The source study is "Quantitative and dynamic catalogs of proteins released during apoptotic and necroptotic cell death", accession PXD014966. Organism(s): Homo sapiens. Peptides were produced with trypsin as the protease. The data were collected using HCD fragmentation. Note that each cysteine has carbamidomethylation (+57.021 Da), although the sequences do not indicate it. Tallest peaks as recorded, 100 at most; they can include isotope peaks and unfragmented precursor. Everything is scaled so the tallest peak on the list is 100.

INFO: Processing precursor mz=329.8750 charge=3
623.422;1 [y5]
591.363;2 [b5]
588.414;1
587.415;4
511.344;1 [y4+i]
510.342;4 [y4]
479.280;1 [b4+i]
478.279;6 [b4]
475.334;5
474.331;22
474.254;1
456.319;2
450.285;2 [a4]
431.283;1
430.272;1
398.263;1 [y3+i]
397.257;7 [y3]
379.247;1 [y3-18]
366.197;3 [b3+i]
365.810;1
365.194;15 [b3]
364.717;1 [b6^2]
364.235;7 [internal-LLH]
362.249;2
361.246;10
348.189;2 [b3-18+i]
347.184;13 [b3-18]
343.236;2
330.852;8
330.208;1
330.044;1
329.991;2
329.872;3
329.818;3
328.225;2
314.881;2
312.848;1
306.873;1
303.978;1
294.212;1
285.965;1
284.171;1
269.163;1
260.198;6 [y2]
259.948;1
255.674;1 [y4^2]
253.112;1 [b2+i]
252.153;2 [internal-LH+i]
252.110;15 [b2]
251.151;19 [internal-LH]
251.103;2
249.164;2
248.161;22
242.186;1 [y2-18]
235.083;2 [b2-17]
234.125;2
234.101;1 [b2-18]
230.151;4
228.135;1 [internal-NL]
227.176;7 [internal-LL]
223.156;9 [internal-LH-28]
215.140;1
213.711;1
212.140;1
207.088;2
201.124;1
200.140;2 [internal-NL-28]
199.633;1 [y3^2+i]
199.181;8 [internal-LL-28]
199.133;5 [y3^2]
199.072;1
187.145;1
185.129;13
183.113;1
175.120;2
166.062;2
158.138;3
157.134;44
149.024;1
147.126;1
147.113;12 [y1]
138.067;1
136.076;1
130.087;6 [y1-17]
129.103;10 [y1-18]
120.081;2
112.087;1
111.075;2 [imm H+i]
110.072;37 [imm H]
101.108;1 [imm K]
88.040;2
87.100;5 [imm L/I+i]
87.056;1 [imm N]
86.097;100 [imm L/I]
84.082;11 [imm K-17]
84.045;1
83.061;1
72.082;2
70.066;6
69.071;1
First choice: HNLLLHLK
Est. probability: 99%
Formula: C46H78N14O10; Monoisotopic mass: 986.6025 Da; Precursor mass error: +0.6 ppm; Bond coverage: 6 of 7; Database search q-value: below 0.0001; Protein's organism: Homo sapiens; Residues the ladder does not order: H1-N2